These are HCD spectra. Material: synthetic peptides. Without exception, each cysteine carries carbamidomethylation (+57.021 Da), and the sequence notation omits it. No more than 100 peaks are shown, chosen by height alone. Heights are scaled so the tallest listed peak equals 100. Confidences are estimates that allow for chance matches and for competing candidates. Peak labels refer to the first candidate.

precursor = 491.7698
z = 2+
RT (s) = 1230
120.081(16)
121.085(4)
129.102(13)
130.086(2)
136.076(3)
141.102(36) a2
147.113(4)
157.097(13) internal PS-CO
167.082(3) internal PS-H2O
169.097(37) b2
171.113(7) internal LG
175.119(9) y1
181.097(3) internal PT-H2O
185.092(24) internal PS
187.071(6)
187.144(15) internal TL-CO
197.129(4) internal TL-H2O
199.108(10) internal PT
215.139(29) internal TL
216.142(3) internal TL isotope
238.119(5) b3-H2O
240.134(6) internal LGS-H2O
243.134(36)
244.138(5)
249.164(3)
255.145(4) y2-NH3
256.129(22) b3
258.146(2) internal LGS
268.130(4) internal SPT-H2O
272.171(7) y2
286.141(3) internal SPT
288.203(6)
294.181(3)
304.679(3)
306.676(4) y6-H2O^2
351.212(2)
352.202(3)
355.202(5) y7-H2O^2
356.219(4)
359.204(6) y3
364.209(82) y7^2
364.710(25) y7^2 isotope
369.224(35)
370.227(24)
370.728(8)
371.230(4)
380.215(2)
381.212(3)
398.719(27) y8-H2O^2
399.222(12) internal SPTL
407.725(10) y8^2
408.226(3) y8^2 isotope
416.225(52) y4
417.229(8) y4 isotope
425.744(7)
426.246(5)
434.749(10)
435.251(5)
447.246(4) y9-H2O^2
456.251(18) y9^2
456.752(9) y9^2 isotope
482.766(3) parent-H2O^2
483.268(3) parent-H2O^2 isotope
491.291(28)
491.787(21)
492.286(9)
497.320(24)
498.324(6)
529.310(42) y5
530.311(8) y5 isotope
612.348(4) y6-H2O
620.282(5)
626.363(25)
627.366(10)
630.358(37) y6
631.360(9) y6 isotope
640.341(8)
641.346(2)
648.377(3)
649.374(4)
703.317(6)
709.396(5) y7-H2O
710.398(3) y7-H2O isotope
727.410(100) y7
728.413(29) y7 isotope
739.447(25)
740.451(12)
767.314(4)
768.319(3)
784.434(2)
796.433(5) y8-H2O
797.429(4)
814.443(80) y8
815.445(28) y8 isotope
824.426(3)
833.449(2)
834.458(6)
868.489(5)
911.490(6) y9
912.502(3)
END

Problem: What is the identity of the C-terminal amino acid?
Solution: Arginine, R.

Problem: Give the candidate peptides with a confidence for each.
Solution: APSPTLGSPR
Probability correct: 0.99

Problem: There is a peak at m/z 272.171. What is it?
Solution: Identity of m/z 272.171: y2 - the last 2 residues (PR), charge 1+.

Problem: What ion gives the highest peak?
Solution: That's y7 at m/z 727.410, in other words the last 7 residues (PTLGSPR), charge 1+.

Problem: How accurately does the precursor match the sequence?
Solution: Expected m/z 491.7694; deviation +0.7 ppm.

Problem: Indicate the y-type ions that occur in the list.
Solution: y1, y2, y3, y4, y5, y6, y7, y8 and y9.